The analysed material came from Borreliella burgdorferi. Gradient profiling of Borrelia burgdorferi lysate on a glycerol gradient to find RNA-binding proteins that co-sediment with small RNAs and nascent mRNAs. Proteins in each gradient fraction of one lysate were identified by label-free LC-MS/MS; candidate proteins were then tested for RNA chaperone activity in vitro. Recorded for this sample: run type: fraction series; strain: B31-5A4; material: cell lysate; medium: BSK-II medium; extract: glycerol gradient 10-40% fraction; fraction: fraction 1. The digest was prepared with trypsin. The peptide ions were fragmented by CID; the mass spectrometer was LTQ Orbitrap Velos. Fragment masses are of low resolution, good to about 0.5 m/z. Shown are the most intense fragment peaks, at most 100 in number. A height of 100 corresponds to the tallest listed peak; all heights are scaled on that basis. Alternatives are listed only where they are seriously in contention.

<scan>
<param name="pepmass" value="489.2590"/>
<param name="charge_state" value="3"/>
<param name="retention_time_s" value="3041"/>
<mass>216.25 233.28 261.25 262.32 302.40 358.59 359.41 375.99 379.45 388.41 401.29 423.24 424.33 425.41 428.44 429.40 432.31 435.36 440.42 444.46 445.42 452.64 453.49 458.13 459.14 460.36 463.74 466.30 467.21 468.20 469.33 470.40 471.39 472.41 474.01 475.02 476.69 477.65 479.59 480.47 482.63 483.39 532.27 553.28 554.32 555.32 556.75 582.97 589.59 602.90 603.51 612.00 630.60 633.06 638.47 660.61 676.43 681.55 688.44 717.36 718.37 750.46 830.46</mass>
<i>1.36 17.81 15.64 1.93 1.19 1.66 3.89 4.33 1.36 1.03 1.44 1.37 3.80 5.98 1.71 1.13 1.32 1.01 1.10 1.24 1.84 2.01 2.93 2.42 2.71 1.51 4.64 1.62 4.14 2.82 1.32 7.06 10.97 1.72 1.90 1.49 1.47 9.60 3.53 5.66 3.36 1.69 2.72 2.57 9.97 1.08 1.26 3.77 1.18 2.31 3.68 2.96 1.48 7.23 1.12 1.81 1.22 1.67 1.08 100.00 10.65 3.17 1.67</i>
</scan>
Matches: {"NSSDKAIFASNLAK": 0.90}
Mods: none
Formula: C63H104N18O22
Theoretical neutral mass: 1464.7573 Da
Intensity explained: 10%
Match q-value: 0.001
Measured neutral mass: 1464.755 Da
Order not shown by the fragments: N1-S2, S3-I7, F8-K14
Peak assignments:
* 261.25 = a3
* 375.99 = y7++
* 633.06 = y12++
* 750.46 = y7